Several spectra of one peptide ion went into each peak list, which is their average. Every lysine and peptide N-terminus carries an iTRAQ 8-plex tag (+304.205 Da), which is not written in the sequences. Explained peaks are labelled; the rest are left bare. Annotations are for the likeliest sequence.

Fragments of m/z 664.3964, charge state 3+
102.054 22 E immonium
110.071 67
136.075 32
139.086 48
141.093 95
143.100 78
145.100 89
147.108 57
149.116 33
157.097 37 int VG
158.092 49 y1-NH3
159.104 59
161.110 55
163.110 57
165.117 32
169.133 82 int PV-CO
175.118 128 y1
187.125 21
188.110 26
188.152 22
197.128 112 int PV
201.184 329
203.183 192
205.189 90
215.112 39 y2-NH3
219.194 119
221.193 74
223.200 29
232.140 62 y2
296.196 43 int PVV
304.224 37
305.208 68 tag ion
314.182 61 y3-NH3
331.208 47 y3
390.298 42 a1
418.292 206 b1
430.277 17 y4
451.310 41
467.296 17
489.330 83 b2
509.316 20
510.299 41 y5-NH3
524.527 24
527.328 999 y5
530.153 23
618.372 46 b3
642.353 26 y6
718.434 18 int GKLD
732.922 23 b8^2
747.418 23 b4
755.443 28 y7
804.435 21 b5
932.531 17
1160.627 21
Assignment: LAEEGKLDPVVGR 99%
Molecular formula: C74[13C]14H151N23[15N]2O26
Calculated mass: 1990.1672 Da

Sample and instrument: Sample species: Arabidopsis thaliana. Fragmentation = HCD.